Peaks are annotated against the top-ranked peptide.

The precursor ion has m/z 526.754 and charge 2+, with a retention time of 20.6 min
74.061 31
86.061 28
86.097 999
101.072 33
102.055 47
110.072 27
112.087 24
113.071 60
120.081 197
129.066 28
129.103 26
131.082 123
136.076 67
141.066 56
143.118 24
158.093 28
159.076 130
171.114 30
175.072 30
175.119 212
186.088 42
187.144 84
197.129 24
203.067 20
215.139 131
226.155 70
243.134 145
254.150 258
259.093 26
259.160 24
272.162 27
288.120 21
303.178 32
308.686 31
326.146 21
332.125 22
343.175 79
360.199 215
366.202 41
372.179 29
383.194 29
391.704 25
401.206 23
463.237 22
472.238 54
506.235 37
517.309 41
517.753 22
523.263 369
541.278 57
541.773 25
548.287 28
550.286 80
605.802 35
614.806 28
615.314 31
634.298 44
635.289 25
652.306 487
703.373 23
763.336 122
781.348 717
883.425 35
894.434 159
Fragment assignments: 86.097 imm(L/I), 781.348 y6, 652.306 y5, 523.263 y4, 254.150 b3-18, 360.199 y3, 175.119 y1, 894.434 y7, 243.134 int. IE, 215.139 int. TI, 159.076 b2, 131.082 a2, 763.336 y6-18, 187.144 int. TI-28, 343.175 y3-17, 136.076 imm(Y), 141.066 b2-18, 102.055 imm(E), 634.298 y5-18, 186.088 int. GQ, 506.235 y4-17, 101.072 imm(Q), 303.178 y2, 74.061 imm(T), 372.179 int. IEE, 383.194 b4-18, 158.093 y1-17, 272.162 b3, 259.093 int. EE, 197.129 int. TI-18, 112.087 imm(R-17), 401.206 b4, 517.753 parent-18^2
Likeliest peptide: GTIEEYGQR
Probability correct: 0.99
Close rivals: none in contention
Modified residues: none
Molecular formula: C44H69N13O17
Calculated mass: 1051.4934 Da
Intensity explained: 80%
From protein: Lipoprotein (FRAAL4565, Q0RH27)
Neutral mass: 1051.493 Da
Residues the ladder does not order: G1-T2

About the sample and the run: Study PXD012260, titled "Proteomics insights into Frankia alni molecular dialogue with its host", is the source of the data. Organism: Frankia alni ACN14a. Digested with trypsin. Mass spectrometer used: Q Exactive.